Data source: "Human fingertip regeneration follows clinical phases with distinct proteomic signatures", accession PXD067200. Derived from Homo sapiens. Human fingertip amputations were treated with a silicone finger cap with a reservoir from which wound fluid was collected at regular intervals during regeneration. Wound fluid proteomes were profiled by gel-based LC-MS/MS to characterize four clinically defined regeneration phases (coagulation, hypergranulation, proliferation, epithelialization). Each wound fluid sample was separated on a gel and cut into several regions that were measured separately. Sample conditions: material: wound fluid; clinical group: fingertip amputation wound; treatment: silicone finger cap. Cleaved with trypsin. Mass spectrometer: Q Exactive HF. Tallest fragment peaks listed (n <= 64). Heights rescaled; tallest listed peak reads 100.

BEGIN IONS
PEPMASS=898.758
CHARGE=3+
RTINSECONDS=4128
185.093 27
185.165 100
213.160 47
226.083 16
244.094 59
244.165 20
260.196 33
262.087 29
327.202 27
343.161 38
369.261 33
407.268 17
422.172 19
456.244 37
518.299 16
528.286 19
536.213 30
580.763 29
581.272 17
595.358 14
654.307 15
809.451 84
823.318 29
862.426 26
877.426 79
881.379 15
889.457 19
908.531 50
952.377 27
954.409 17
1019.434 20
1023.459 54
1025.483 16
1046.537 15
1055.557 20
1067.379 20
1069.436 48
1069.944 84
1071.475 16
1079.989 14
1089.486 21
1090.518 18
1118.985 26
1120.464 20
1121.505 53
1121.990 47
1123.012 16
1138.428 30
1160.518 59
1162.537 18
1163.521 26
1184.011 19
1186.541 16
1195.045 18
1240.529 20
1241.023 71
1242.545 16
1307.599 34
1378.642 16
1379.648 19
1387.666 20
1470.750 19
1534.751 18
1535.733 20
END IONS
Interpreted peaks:
185.165  a(2)
809.451  b(7)
877.426  prec-64^3
1160.518  y(9)
1023.459  y(8)
908.531  b(8)
213.160  b(2)
1307.599  y(10)
260.196  y(2)
369.261  b(3)
580.763  y(9)^2
1163.521  y(19)^2
1055.557  b(9)
1387.666  b(12)
1470.750  b(13)-64
528.286  b(9)^2
1379.648  y(11) iso1
1534.751  b(13)
407.268  y(3)
518.299  y(4)-18
1071.475  b(18)-17^2
1378.642  y(11)
654.307  y(10)^2
1079.989  b(18)^2
595.358  b(5)
Rank 1: LVRPEVDVM(ox)C(cam)TAFHDNEET(fo)FLK
Chance of being right: 0.90
Elemental formula: C117H180N30O39S2
Theoretical neutral mass: 2693.2465 Da
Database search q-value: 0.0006
Species: Homo sapiens
Order not shown by the fragments: L1-V2, P4-E5, V6-D7, C10-T11, D15-E18, L21-K22